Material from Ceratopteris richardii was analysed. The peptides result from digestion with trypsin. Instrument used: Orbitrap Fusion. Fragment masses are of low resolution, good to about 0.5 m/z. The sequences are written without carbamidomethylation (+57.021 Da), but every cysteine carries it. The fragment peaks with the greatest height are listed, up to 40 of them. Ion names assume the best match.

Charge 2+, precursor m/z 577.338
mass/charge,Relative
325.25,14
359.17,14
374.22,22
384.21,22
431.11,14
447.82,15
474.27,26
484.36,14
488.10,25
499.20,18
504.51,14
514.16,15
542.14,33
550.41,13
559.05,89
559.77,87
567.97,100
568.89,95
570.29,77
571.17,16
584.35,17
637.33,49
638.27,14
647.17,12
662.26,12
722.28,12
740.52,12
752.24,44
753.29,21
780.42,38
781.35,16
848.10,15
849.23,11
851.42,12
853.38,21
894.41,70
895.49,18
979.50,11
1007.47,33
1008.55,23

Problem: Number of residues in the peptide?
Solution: 10 residues long.

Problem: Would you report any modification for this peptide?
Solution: None.

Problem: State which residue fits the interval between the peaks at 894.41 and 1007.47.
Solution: The step is 113.06; leucine or isoleucine (L/I) has residue mass 113.08 and matches it.

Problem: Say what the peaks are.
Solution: 374.22 = y3 +NLK; 584.35 = y5 +PI; 740.52 = y7 +GV; 499.20 = y9++ +QE; 570.29 = b5; 780.42 = b7 +PI; 894.41 = b8 +N; 447.82 = b8++; 1007.47 = b9 +L; 979.50 = y9-H2O or a9; 567.97 = parent-H2O++; 571.17 = b5 M+1; 781.35 = b7 M+1; 895.49 = b8 M+1; 1008.55 = b9 M+1

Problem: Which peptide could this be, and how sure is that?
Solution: RQEGVPINLK (very strong, 99%)

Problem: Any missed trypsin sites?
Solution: The enzyme failed to cut after R1, giving a count of 1.

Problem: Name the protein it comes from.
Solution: Carboxypeptidase (KP509_28G050100, A0A8T2RDB9), residues 259 to 268.

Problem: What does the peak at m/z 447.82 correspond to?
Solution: m/z 447.82: b8++, the first 8 residues (RQEGVPIN), charge 2+.

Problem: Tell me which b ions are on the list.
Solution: b5, b7, b8 and b9.